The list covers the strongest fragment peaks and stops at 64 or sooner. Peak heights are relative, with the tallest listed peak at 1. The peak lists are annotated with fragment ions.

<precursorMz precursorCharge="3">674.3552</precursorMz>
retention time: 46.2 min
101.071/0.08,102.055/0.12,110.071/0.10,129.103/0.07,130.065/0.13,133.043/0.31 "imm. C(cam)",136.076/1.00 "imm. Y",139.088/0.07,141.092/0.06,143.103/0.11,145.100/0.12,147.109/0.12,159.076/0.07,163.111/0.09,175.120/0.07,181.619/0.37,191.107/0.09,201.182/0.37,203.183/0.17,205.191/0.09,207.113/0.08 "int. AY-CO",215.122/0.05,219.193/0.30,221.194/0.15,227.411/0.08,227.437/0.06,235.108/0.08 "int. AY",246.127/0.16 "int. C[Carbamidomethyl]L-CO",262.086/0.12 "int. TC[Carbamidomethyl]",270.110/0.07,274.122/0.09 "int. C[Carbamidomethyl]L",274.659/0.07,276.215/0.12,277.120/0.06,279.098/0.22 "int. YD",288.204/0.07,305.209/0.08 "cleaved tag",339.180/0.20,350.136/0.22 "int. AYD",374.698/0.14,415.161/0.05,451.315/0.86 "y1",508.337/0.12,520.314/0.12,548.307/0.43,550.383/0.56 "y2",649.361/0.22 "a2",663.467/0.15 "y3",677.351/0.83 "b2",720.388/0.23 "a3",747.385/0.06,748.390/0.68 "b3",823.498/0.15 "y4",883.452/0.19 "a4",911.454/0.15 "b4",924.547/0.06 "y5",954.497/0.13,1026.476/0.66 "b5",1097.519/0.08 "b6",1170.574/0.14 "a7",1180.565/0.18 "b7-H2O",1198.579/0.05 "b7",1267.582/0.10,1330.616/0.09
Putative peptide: [iTRAQ8plex]-WE[Carbamidomethyl]AYDATC[Carbamidomethyl]LVK[iTRAQ8plex]
Reliability: very low, 25%
Precursor neutral mass: 2020.044 Da

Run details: The sample was sourced from Capra hircus. The sample: strain: Anhui white goat; material: ovary; itraq mix: prepubertal and pubertal ovaries. The protease used was trypsin. The instrument was Q Exactive HF.